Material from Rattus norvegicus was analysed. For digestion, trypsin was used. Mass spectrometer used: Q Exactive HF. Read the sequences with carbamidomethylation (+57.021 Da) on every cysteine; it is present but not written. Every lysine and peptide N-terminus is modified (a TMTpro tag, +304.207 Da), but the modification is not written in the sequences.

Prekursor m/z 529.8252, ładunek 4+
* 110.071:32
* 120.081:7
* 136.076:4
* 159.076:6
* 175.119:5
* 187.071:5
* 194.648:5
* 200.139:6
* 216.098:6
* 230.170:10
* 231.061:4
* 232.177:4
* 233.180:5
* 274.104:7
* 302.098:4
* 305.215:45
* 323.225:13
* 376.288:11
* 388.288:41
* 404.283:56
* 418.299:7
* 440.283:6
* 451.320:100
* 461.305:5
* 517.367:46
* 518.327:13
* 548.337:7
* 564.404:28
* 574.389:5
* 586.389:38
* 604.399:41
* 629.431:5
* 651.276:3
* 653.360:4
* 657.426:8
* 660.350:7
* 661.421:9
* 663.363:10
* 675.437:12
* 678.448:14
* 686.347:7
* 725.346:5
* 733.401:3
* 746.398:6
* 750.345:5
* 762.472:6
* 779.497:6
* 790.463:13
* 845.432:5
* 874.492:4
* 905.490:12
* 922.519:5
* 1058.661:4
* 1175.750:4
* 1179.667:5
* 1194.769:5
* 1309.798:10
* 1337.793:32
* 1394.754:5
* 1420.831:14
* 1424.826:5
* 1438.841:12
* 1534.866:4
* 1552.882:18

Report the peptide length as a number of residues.
11 residues.

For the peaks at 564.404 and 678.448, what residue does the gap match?
The gap comes to 114.044. The residue that fits is asparagine (N), residue mass 114.043.

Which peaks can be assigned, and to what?
451.320	y1
564.404	y2
678.448	y3
779.497	y4
404.283	b1
517.367	b2
604.399	b3
675.437	b4
790.463	b5
905.490	b6
1337.793	b7
1438.841	b8
1552.882	b9
661.421	y3-NH3
762.472	y4-NH3
1194.769	y5-NH3
1309.798	y6-NH3
1424.826	y7-NH3
586.389	b3-H2O
657.426	b4-H2O
1420.831	b8-H2O
1534.866	b9-H2O
376.288	a1
159.076	internal SA
187.071	internal AD
216.098	internal TN
231.061	internal DD
274.104	internal SAD
302.098	internal ADD
548.337	internal DK
663.363	internal DDK
305.215	intact tag

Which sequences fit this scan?
VLSADDKTNIK
Certainty: confident, 99%

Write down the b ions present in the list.
b1, b2, b3, b4, b5, b6, b7, b8 and b9.

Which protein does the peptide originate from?
Hemoglobin subunit alpha-1/2 (Hba1, P01946), residues 2 to 12 (other genes whose proteins hold it: 1).